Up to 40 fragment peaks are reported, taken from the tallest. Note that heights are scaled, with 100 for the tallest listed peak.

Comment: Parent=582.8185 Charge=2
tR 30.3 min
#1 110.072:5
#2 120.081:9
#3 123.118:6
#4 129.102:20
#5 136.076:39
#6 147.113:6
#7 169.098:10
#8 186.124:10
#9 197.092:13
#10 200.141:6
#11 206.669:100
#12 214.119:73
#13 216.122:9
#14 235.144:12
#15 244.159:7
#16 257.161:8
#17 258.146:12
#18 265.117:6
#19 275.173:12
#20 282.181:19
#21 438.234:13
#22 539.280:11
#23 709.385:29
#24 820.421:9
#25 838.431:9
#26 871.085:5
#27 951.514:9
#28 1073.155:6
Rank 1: VNLEGLTYQK (almost certain, 99%)
Modifications: none
Calculated monoisotopic mass: 1163.6186 Da
Precursor mass error: +3.3 ppm
Share of listed intensity explained: 59%
From protein: Fe-S cluster assembly protein SufD (PFDSM3638_06410, A0A5C0XNX1)
Protein positions: 3-12
Species: Pyrococcus furiosus
Precursor neutral mass: 1163.622 Da
Order not fixed by the main ion series: V1-N2, G5-L6
Labelled peaks: y1 (147.113); y2 (275.173); y3 (438.234); y4 (539.280); y6 (709.385); y7 (838.431); y8 (951.514); b2 (214.119); y1-H2O (129.102); y2-H2O (257.161); y2-NH3 (258.146); y7-H2O (820.421); b2-NH3 (197.092); a2 (186.124); int. TY (265.117); Imm-Y (136.076)

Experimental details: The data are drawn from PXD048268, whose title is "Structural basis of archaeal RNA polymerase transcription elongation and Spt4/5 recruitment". The origin of the sample is Pyrococcus furiosus. Sample conditions: strain: HisOnly; material: His-tag affinity eluate from cell lysate; genotype: plasmid expressing 6xHis-tag only; treatment: pulldown bait: His-tag only (control); time: 12 hours growth; medium: half-strength SME with yeast extract, peptone, pyruvate; setting: 95 °C, anaerobic. The protease here was trypsin. For these measurements the instrument was Q Exactive HF.